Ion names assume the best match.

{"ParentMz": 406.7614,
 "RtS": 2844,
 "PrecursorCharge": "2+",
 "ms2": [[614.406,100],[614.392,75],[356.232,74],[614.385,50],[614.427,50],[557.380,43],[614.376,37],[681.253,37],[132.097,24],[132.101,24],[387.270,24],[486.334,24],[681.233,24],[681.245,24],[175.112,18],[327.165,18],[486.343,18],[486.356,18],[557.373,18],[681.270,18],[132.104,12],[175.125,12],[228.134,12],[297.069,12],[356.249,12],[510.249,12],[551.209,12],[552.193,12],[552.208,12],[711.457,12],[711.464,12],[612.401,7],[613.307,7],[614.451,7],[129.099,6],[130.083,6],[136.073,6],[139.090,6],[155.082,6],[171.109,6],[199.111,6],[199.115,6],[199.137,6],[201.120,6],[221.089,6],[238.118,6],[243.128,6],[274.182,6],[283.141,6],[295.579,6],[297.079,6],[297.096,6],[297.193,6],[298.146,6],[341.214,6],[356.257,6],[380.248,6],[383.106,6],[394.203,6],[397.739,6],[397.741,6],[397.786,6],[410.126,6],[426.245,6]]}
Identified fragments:
274.18 y2
387.27 y3
486.34 y4
557.38 y5
614.39 y6
711.46 y7
356.23 y7++
199.11 b2
327.17 b4
426.25 b5
238.12 b3-H2O
171.11 a2
228.13 a3
397.74 prec-H2O++
Ranked matches:
- TPGAVLVR, 99%
PTMs: none
Bond coverage: 6 of 7
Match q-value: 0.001
Source protein: Lipoxygenase (CHLRE_12g512300v5, A0A2K3D2I6)
Protein positions: 170-177
Neutral mass: 811.508 Da
Order not fixed by the main ion series: V7-R8

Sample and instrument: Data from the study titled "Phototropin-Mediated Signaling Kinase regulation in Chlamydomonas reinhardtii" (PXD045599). The sample was sourced from Chlamydomonas reinhardtii. Digestion protease: trypsin. What were the spectra measured on? TripleTOF 5600.